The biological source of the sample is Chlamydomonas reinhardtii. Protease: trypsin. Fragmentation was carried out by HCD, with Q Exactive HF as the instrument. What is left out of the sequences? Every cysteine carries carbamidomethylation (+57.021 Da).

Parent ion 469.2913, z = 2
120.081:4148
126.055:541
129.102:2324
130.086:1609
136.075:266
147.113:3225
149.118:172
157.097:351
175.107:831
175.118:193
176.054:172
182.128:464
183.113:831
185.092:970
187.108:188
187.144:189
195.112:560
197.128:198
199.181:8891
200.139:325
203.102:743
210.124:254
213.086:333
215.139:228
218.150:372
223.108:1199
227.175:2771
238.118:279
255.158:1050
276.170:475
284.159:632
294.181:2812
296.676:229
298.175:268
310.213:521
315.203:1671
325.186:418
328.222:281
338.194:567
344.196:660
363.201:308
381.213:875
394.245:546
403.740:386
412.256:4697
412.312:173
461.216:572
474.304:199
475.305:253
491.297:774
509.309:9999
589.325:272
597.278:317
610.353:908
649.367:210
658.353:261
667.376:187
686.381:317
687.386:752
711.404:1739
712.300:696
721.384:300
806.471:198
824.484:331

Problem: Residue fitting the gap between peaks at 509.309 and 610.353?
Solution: The observed gap, 101.044, agrees with the residue mass of threonine (T), 101.048.

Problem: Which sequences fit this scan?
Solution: LLTTPPPAK [confident]

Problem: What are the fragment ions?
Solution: 129.102 -> y1-H2O, 130.086 -> y1-NH3, 147.113 -> y1, 175.107 -> internal-TT-CO, 185.092 -> internal-TT-H2O, 187.144 -> internal-LT-CO, 195.112 -> internal-PP, 197.128 -> internal-LT-H2O, 199.181 -> a2, 200.139 -> y2-H2O, 203.102 -> internal-TT, 215.139 -> internal-LT, 218.150 -> y2, 227.175 -> b2, 255.158 -> y5^2+, 296.676 -> y6-H2O^2+, 298.175 -> y3-NH3, 310.213 -> b3-H2O, 315.203 -> y3, 328.222 -> b3, 363.201 -> internal-PPPA, 394.245 -> y4-H2O, 403.740 -> y8-H2O^2+, 412.256 -> y4, 509.309 -> y5, 610.353 -> y6, 711.404 -> y7, 806.471 -> y8-H2O, 824.484 -> y8

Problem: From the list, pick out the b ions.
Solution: b2 and b3.